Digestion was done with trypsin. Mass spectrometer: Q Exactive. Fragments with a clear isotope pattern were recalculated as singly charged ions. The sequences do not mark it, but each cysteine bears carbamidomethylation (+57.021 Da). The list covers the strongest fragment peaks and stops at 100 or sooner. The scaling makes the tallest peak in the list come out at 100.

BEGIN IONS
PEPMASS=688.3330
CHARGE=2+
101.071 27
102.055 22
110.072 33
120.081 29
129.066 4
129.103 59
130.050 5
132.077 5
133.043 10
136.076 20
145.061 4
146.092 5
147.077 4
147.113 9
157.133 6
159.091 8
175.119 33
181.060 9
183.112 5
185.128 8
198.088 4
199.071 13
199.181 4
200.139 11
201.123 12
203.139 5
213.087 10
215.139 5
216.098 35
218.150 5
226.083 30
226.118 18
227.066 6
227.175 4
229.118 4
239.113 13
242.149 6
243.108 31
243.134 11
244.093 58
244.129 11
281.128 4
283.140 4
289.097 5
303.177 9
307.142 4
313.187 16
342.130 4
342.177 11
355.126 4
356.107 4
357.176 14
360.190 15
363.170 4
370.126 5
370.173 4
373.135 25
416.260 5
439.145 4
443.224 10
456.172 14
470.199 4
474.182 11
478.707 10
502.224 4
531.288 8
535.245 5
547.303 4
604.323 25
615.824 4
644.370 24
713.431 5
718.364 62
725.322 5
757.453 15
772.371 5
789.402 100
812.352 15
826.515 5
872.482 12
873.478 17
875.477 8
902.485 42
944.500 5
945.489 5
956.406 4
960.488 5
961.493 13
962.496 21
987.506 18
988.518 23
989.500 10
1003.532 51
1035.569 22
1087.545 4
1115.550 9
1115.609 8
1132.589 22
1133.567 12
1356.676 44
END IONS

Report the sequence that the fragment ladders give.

Taking the precursor at m/z 688.3330 with its charge of 2+, we get a neutral mass of 1374.651 Da.

From a start of water plus a proton (19.018), the y ions read from the C-terminal end:
y1 175.119: +156.101 = R
y2 303.177: +128.058 = Q
y3 416.260: +113.083 = L/I
y4 547.303: +131.043 = M
y5 604.323: +57.020 = G
y6 718.364: +114.041 = N
y7 789.402: +71.038 = A
y8 902.485: +113.083 = L/I
y9 1003.532: +101.047 = T
Spacing between the final y ion and MH+: 372.13 = an unread stretch

Reading from the N-terminal end, the b series starts at a proton (1.007):
b2 244.093: +243.086 = perhaps D + Q, or E + N, or G + W (order unknown)
b3 373.135: +129.042 = E
b4 474.182: +101.047 = T

Result: <gap 243.086>ETLANGMLQR, incomplete where a mass is shown. Read L as L or I.

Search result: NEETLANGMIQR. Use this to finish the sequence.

243.086: NE, 243.086 by calculation
The peptide's calculated mass is 1374.656 Da.

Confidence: secure
Fragment matches:
- 175.119: y1
- 303.177: y2
- 416.260: y3
- 547.303: y4
- 604.323: y5
- 718.364: y6
- 789.402: y7
- 902.485: y8
- 1003.532: y9
- 244.093: b2
- 373.135: b3
- 474.182: b4
- 772.371: y7-NH3
- 1115.550: y10-NH3
- 226.083: b2-H2O
- 227.066: b2-NH3
- 355.126: b3-H2O
- 356.107: b3-NH3
- 456.172: b4-H2O
- 216.098: a2
- 243.108: internal-ANG
- 101.071: immonium Q
- 102.055: immonium E